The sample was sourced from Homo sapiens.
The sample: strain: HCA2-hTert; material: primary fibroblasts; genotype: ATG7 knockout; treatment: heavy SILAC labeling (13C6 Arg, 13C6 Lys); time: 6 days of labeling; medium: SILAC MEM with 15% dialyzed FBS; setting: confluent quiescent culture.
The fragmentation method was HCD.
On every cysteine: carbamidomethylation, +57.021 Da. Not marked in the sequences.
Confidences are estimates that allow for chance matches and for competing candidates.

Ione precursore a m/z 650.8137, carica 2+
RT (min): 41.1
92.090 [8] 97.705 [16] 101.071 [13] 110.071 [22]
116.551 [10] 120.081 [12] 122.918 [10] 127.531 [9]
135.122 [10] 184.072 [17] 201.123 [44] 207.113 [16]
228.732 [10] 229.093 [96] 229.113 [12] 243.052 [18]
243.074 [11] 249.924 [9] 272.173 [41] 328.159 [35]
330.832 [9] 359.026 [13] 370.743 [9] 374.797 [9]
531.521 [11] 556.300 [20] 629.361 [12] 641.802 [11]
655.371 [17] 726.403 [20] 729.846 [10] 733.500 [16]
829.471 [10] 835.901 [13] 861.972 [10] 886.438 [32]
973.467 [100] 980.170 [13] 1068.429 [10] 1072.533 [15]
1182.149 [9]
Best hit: NNVSCAVFHPR
Estimated probability: 99%
Calculated mass: 1299.6142 Da; Error: -1.1 ppm; Share of listed intensity explained: 53%; Protein match: Coatomer subunit alpha (COPA, P53621); Protein's organism: Homo sapiens; Order not shown by the fragments: F8-H9, P10-R11
Annotation:
  272.17 y2
  556.30 y4
  655.37 y5
  726.40 y6
  886.44 y7
  973.47 y8
  1072.53 y9
  229.09 b2
  328.16 b3
  641.80 precursor-H2O^2
  110.07 immonium H
  120.08 immonium F